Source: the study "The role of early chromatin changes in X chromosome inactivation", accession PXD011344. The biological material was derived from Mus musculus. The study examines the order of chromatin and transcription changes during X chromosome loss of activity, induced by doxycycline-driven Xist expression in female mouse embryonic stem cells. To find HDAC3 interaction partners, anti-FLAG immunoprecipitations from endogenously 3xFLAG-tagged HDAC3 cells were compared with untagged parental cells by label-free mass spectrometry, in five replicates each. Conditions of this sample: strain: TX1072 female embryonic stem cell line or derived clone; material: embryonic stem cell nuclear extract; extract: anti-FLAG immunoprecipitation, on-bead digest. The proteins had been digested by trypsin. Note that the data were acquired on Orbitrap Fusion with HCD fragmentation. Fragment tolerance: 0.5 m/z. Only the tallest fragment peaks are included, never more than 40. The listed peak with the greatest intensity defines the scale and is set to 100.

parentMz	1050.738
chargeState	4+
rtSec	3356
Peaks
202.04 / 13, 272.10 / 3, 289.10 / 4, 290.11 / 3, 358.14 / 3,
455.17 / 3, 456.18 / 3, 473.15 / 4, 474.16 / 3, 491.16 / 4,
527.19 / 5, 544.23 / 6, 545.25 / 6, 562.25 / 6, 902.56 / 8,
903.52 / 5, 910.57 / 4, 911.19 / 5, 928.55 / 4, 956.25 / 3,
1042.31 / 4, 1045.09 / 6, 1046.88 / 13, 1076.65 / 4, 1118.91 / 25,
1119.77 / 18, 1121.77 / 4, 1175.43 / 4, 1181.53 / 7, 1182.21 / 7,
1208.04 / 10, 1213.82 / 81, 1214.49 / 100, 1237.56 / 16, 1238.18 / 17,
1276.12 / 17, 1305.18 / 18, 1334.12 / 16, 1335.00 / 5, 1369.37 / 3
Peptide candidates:
1. SNSSDAPGEESSSETEKEIPVEQKEGAFSNFPISEETVK - fairly confident
Mods: none
Theoretical neutral mass: 4198.9190 Da
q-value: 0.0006
Taxon: Mus musculus
Measured neutral mass: 4198.923 Da
Stretches of unproven order: S1-N2, S4-D5, G8-I19, P20-F31, P32-K39
Fragment annotation: [(202.04, "b2+"), (272.10, "b3-NH3+"), (289.10, "b3+"), (358.14, "b4-H2O+"), (473.15, "b5-H2O+"), (491.16, "b5+"), (544.23, "b6-H2O+"), (562.25, "b6+"), (902.56, "y8+"), (903.52, "y8+ isotope"), (1118.91, "y20++"), (1181.53, "y32+++"), (1208.04, "y33-NH3+++ or y33-H2O+++"), (1213.82, "y33+++"), (1237.56, "y34+++"), (1334.12, "y37+++")]